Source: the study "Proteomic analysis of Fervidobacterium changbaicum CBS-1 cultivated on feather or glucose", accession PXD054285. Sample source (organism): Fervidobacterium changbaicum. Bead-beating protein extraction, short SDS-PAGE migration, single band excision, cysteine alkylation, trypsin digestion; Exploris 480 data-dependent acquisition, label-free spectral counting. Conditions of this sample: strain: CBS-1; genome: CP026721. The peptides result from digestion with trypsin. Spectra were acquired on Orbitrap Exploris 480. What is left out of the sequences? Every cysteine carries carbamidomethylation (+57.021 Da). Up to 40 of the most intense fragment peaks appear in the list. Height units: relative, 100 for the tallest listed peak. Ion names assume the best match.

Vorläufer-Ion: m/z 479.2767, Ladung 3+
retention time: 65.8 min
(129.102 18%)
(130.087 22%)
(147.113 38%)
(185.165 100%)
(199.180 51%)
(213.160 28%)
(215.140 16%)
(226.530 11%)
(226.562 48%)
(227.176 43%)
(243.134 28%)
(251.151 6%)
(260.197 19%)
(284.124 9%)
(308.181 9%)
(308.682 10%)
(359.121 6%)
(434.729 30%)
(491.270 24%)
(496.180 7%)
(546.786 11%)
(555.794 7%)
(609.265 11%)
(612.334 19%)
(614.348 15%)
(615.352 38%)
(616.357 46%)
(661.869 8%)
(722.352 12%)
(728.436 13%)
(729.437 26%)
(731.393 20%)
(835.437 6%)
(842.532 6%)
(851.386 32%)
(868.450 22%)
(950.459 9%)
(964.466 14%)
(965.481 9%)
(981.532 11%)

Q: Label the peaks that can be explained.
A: 147.113 y1 +K; 260.197 y2 +I; 308.682 y5(2+) +QDI; 731.393 y6 +D; 868.450 y7 +H; 434.729 y7(2+); 981.532 y8 +L; 491.270 y8(2+); 555.794 y9(2+) +E; 612.334 y10(2+) +L; 661.869 y11(2+) +V; 213.160 b2 +LV; 129.102 y1-H2O; 130.087 y1-NH3; 546.786 y9-H2O(2+); 185.165 a2; 199.180 II-CO internal; 215.140 LE-CO internal; 227.176 II internal; 243.134 LE internal; 251.151 LH internal; 359.121 DQD internal; 496.180 HDQD internal

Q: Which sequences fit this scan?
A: LVLELHDQDIIK (confident, 99%)

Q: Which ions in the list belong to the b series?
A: b2.

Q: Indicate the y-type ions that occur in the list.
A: y1, y2, y5, y6, y7, y8, y9, y10 and y11.